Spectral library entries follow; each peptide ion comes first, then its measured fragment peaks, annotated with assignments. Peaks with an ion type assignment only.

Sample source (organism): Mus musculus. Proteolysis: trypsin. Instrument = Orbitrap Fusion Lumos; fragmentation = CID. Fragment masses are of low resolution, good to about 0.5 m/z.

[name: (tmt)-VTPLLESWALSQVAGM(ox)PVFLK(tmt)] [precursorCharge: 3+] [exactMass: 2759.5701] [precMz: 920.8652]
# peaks
mass=1340.8; h=609; annotation=b(10) 13C / mass=1339.7; h=1104; annotation=b(10) / mass=1226.7; h=668; annotation=b(9) / mass=1193.3; h=798; annotation=b(20)^2 / mass=1156.7; h=628; annotation=b(8) 13C / mass=1155.8; h=764; annotation=b(8) / mass=1136.9; h=1099; annotation=b(19)^2 / mass=1127.7; h=2108; annotation=b(19)-H2O^2 or a(8) /
mass=1108.6; h=1681; annotation=y(8) 13C / mass=1107.5; h=2371; annotation=y(8) / mass=1037.7; h=1868; annotation=y(7) 13C / mass=1036.5; h=2974; annotation=y(7) / mass=979.6; h=1218; annotation=y(6) / mass=939.9; h=1515; annotation=y(15)^2 / mass=891.9; h=3140; annotation=b(15)^2 / mass=882.3; h=917; annotation=b(6) or b(15)-H2O^2 /
mass=863.3; h=3479; annotation=b(14)^2 / mass=833.4; h=3064; annotation=y(5) 13C / mass=832.4; h=5298; annotation=y(5) / mass=827.8; h=10000; annotation=b(13)^2 / mass=777.9; h=616; annotation=b(12)^2 / mass=713.9; h=856; annotation=b(11)^2 / mass=670.5; h=2439; annotation=b(10)^2 / mass=636.4; h=1241; annotation=y(3) /
mass=489.4; h=999; annotation=y(2) / mass=376.3; h=1677; annotation=y(1)
Confidence: high